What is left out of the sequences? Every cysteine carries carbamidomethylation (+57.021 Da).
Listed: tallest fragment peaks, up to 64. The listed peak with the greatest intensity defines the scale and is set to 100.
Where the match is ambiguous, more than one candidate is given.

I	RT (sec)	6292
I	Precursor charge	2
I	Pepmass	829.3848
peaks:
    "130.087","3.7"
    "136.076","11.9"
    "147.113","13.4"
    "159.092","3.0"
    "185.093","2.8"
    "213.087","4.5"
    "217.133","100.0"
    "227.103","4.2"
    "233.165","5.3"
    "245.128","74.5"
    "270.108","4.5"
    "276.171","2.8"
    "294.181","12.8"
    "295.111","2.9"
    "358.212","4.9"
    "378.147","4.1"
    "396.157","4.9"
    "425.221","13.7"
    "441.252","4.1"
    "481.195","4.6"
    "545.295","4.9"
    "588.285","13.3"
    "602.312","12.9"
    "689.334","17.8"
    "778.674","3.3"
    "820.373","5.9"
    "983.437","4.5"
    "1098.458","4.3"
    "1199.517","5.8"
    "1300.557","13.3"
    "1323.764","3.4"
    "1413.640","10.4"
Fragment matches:
y_1-NH3+	130.09
Imm-Y	136.08
y_1+	147.11
a_2+	217.13
b_2+	245.13
y_2-H2O+	276.17
y_2+	294.18
int. YM	295.11
b_3+	358.21
int. YMT-H2O	378.15
int. YMT	396.16
y_3+	425.22
b_4-H2O+	441.25
int. TTDY	481.20
y_4+	588.29
y_5+	689.33
y_6+	820.37
y_7+	983.44
y_8+	1098.46
y_9+	1199.52
y_10+	1300.56
y_11+	1413.64
Candidates: {"PFITTDYMTYMFK": "high, 99%"}
Molecular formula: C79H112N14O21S2
Calculated monoisotopic mass: 1656.7568 Da
Bonds covered: 11 of 12
Specificity: one end was not made by the enzyme
Order taken from the database: P1-F2

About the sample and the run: Biological source: Cajanus cajan. Sample conditions: material: leaf. For digestion, trypsin was used. Acquisition instrument: Q Exactive HF.